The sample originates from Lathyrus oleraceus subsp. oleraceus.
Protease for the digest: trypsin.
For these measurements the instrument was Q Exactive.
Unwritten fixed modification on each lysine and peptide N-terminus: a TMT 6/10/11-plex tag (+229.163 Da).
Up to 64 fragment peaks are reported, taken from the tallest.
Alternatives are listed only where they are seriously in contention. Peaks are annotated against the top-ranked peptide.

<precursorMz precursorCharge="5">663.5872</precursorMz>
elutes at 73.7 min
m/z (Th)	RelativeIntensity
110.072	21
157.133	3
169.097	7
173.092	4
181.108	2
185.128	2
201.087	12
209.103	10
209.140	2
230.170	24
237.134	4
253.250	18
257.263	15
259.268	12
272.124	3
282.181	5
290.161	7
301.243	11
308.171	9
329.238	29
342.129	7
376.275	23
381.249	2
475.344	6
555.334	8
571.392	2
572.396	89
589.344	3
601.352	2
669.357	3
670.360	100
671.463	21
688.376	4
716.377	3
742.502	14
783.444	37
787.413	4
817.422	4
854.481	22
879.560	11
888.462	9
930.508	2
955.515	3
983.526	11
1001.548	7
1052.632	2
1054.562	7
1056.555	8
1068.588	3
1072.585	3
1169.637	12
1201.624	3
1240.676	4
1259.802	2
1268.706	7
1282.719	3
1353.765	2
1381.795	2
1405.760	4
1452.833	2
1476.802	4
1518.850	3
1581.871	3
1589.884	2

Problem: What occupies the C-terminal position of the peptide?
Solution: Lysine, K.

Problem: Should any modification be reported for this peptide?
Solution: No modifications to list.

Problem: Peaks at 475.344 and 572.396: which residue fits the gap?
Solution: Between the peaks lies a gap of 97.052, matching proline (P), for which the residue mass is 97.053.

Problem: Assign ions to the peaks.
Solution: 670.360: b4, 572.396: y3, 783.444: b5, 329.238: b1, 230.170: tag ion, 376.275: y1, 854.481: b6, 110.072: imm H, 671.463: y4, 742.502: y5, 201.087: int. AE, 301.243: a1, 879.560: y6, 983.526: b7, 209.103: int. HA, 308.171: int. VHA, 555.334: b3, 169.097: int. AP, 342.129: int. PED, 1054.562: b8, 475.344: y2, 282.181: int. PAI, 237.134: int. VH, 173.092: int. AE-CO, 157.133: int. LA-CO, 272.124: int. AEA, 589.344: int. PAIVHA, 716.377: int. DNKE, 185.128: int. LA, 181.108: int. HA-CO, 1259.802: y10, 601.352: int. NKE, 209.140: int. VH-CO, 381.249: int. PAIV

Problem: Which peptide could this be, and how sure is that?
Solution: VPEDLAEAITDNKEAPAIVHAVPVK
Certainty: confident, 99%

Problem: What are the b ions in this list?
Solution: b1, b3, b4, b5, b6, b7 and b8.

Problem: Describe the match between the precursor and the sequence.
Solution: The calculated value is m/z 663.5853, and the resulting error is +2.8 ppm.

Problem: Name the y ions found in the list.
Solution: y1, y2, y3, y4, y5, y6 and y10.

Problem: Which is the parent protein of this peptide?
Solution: Cupin type-1 domain-containing protein (KIW84_024656, A0A9D5BCZ9, Pisum sativum), residues 192 to 216.